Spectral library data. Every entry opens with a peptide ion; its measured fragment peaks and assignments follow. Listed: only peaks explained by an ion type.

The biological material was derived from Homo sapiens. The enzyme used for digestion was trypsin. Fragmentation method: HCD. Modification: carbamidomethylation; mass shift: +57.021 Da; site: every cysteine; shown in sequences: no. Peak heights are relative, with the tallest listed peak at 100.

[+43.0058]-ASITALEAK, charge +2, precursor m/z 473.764
[74.061,1.9] (T immonium)
[84.045,1.6] (E-H2O immonium)
[84.081,4.1] (K-NH3 immonium)
[86.097,100.0] (L/I immonium)
[87.056,26.3] (a1)
[102.055,1.7] (E immonium)
[115.050,35.0] (b1)
[129.102,17.0] (y1-H2O)
[130.086,4.3] (y1-NH3)
[145.097,1.2] (internal-TA-CO)
[147.113,10.3] (y1)
[157.132,1.1] (internal-AL-CO)
[173.091,7.3] (internal-TA)
[174.086,1.6] (a2)
[184.071,6.1] (b2-H2O)
[185.128,3.8] (internal-AL)
[187.143,1.4] (internal-IT-CO)
[200.139,1.8] (y2-H2O)
[201.123,1.5] (y2-NH3)
[202.082,13.9] (b2)
[215.138,5.1] (internal-IT)
[218.149,19.2] (y2)
[243.133,4.7] (internal-LE)
[268.165,1.4] (internal-ITA-H2O)
[286.175,4.8] (internal-ITA)
[287.171,1.8] (a3)
[297.155,6.7] (b3-H2O)
[314.170,3.1] (internal-ALE)
[329.183,8.8] (y3-H2O)
[347.192,8.3] (y3)
[373.210,1.2] (internal-SITA)
[398.201,1.5] (b4-H2O)
[415.220,1.7] (internal-TALE)
[416.216,1.2] (b4)
[460.275,7.7] (y4)
[531.313,10.6] (y5)
[632.360,32.6] (y6)
[745.440,4.2] (y7)
[832.473,5.7] (y8)
Chance of being right: 99%

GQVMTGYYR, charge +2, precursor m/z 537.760
[136.077,8.0] (Y immonium)
[158.093,5.5] (a2)
[169.062,56.3] (b2-NH3)
[175.120,13.9] (y1)
[186.089,100.0] (b2)
[203.123,5.6] (internal-VM-CO)
[231.118,2.0] (internal-VM)
[233.096,4.4] (internal-MT)
[257.163,1.5] (a3)
[268.131,4.5] (b3-NH3)
[285.158,22.4] (b3)
[321.158,10.8] (y2-NH3)
[322.139,3.8] (internal-TGY)
[338.184,6.2] (y2)
[484.222,2.6] (y3-NH3)
[501.249,5.3] (y3)
[541.245,3.3] (y4-NH3)
[558.271,35.8] (y4)
[641.309,2.9] (y5-H2O)
[659.319,65.8] (y5)
[772.349,11.5] (y6-H2O)
[790.360,80.7] (y6)
[871.416,5.3] (y7-H2O)
[889.429,57.8] (y7)
Chance of being right: 99%

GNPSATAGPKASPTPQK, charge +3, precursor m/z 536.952
[129.103,4.7] (y1-H2O)
[130.087,1.7] (y1-NH3)
[144.077,1.5] (a2)
[147.114,5.1] (y1)
[155.046,17.9] (b2-NH3)
[157.098,5.8] (internal-PS-CO)
[172.072,21.8] (b2)
[185.093,5.2] (internal-PS)
[226.120,8.3] (internal-PQ)
[252.099,1.6] (b3-NH3)
[372.225,23.7] (y3)
[479.930,100.0] (y15³⁺)
[505.788,6.0] (y10²⁺)
[541.307,3.3] (y11²⁺)
[570.326,6.6] (y5)
[591.831,10.2] (y12²⁺)
[627.350,18.7] (y13²⁺)
[639.351,3.1] (y6-H2O)
[657.358,5.9] (y6)
[661.858,4.6] (y14-H2O²⁺)
[662.354,5.5] (y14-NH3²⁺)
[670.864,41.5] (y14²⁺)
[710.386,13.0] (y7-H2O)
[719.391,71.3] (y15²⁺)
[728.397,5.9] (y7)
[953.544,4.6] (y9)
[1010.567,7.3] (y10)
[1081.598,3.9] (y11)
Chance of being right: 99%

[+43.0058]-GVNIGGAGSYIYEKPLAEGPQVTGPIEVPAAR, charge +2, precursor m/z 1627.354
[175.119,10.3] (y1)
[200.103,6.8] (b2)
[214.118,7.4] (internal-VN)
[240.134,3.5] (internal-PAA)
[246.156,3.5] (y2)
[293.113,3.5] (internal-YE)
[314.146,35.4] (b3)
[382.208,3.8] (internal-GPQV)
[397.218,5.8] (y4-NH3)
[399.233,8.8] (a4)
[414.245,47.5] (y4)
[421.207,7.2] (internal-YEK)
[427.229,25.4] (b4)
[467.223,4.1] (b5-NH3)
[484.250,10.6] (b5)
[513.313,27.1] (y5)
[524.246,6.3] (b6-NH3)
[541.272,14.5] (b6)
[595.283,5.5] (b7-NH3)
[612.307,12.6] (b7)
[642.356,11.4] (y6)
[669.333,7.6] (b8)
[738.353,5.6] (b9-H2O)
[852.493,8.6] (y8)
[901.419,5.5] (b10-H2O)
[901.496,4.1] (y18²⁺)
[909.515,26.5] (y9)
[965.544,11.1] (y19²⁺)
[1010.560,26.7] (y10)
[1109.633,11.6] (y11)
[1111.600,4.4] (y21²⁺)
[1321.703,5.2] (y25²⁺)
[1334.740,18.5] (y13)
[1391.760,49.4] (y14)
[1502.797,3.6] (y15-H2O)
[1520.804,19.5] (y15)
[1591.840,22.0] (y16)
[1618.829,18.8] (parent-NH3²⁺)
[1801.977,100.0] (y18)
[1930.065,18.1] (y19)
Chance of being right: 99%